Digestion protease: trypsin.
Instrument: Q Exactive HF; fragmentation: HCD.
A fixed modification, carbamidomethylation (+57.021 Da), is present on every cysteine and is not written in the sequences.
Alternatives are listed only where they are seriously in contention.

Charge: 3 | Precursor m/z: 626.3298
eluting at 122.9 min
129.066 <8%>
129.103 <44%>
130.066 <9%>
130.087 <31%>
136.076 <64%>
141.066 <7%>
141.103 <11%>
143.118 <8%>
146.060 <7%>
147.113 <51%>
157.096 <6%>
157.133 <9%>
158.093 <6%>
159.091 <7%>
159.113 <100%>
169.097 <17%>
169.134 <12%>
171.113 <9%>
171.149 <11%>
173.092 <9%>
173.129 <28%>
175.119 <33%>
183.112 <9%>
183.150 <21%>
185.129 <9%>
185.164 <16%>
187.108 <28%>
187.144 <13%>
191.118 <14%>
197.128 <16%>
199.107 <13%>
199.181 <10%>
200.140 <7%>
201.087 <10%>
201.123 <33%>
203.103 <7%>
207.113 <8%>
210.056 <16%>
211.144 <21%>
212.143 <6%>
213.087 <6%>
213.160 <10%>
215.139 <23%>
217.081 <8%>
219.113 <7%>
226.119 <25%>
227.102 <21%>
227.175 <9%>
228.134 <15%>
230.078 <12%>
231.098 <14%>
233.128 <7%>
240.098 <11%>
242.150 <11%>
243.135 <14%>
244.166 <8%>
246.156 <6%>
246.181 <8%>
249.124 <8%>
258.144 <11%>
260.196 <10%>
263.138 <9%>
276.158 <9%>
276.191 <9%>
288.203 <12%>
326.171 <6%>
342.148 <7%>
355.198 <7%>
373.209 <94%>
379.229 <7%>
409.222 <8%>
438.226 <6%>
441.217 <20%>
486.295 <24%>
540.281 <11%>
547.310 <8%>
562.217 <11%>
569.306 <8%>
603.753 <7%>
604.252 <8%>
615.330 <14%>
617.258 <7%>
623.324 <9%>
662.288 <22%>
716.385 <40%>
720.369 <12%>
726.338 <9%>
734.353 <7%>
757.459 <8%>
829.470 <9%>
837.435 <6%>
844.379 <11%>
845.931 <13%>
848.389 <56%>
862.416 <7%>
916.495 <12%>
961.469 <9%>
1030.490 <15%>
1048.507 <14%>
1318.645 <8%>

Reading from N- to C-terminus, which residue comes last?
Lysine, written K.

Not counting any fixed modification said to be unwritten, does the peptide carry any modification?
No modifications to list.

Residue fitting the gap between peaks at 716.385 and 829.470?
A residue mass of 113.084, that of leucine or isoleucine (L/I), matches the observed gap of 113.085.

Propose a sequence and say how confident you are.
SVQDRFDISITELPEK (firm)

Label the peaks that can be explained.
147.113 = y1, 276.158 = y2, 373.209 = y3, 486.295 = y4, 615.330 = y5, 716.385 = y6, 829.470 = y7, 916.495 = y8, 845.931 = y14^2, 187.108 = b2, 848.389 = b7, 961.469 = b8, 1048.507 = b9, 129.103 = y1-18, 130.087 = y1-17, 258.144 = y2-18, 130.066 = y2-17^2, 355.198 = y3-18, 837.435 = y14-17^2, 169.097 = b2-18, 1030.490 = b9-18, 159.113 = a2

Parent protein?
Spliceosome RNA helicase DDX39B homolog (hel-1, Q18212, Caenorhabditis elegans), residues 398 to 413.

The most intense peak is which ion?
m/z 159.113 is a2: the first 2 residues (SV), charge 1+, minus CO.